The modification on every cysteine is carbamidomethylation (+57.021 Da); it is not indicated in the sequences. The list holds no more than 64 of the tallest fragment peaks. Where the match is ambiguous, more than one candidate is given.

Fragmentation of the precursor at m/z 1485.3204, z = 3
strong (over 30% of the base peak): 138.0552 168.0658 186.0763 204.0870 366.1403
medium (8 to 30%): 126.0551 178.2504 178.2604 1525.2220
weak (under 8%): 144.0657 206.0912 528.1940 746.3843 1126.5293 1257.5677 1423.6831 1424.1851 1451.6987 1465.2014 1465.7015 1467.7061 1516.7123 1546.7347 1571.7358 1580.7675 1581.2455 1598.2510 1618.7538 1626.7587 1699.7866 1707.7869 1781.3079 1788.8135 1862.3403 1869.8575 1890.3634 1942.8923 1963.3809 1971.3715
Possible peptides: {"EQFN[Glycan:HexNAc4Hex4]STFRSVSELPIMHQDWLNGKE with an M+1 precursor": 0.90}
Chemical formula: C188H290N40O82S
Calculated mass: 4451.9473 Da
Intensity explained: 77%
Neutral mass: 4452.939 Da (M+1 peak)
Residues the ladder does not order: E1-L13, P14-I15, H17-D19, W20-E25
Fragment matches:
138.0552  HexNAc fragment oxonium
144.0657  HexNAc fragment oxonium
168.0658  HexNAc-2H2O oxonium
186.0763  HexNAc-H2O oxonium
204.0870  HexNAc oxonium
366.1403  HexHexNAc oxonium
528.1940  Hex2HexNAc oxonium
746.3843  y6
1126.5293  y9
1257.5677  y10
1423.6831  y24-NH3^2
1424.1851  y24-NH3^2 13C
1467.7061  y12
1598.2510  Y1^2
1699.7866  Y2^2
1942.8923  Y5^2

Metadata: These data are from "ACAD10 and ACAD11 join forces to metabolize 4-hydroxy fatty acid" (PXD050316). The sample under study is from Homo sapiens. Sample conditions: material: cell lysate affinity pull-down; extract: anti-HA pull-down. Peptides were produced with Glu-C as the protease. Spectra were acquired by HCD fragmentation; the instrument was Orbitrap Fusion Lumos.